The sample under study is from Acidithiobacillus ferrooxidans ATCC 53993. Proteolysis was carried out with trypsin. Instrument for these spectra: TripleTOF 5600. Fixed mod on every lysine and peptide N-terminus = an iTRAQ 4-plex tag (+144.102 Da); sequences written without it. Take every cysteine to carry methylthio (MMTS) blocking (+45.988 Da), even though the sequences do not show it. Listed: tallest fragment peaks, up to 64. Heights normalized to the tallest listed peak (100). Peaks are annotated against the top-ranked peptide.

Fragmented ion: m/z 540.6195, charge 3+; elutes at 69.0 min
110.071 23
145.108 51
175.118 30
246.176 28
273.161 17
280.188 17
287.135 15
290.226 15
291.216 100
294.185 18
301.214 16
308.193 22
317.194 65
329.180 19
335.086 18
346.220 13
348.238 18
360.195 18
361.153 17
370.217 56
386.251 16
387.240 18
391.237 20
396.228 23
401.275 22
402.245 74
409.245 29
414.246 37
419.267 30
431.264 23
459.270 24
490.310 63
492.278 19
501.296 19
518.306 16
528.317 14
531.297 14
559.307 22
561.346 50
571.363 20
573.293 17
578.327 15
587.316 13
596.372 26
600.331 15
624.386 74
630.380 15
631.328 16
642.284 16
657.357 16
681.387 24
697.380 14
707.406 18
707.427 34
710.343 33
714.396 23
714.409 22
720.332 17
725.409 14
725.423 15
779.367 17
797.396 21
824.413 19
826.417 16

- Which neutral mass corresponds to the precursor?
  M = (m/z − 1.00728) × 3 = 1618.837 Da.

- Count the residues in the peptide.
  Its length is 13 residues.

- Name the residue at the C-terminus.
  The residue is lysine (K).

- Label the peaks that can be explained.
  y1 +K 291.22
y2 +Q 419.27
y3 +A 490.31
y4 +A 561.35
y5 +C 710.34
b2 +AT 317.19
b3 +P 414.25
b5 +PI 624.39
b6 +T 725.42
y2-NH3 402.25
b6-H2O 707.43
a3 386.25
int TAN 287.14
int ANC 335.09
int TPPI 409.25
cleaved tag 145.11

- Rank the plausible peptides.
  ATPPITANCAAQK (firm)

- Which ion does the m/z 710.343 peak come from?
  m/z 710.343 is identified as y5, representing the last 5 residues (CAAQK), charge 1+.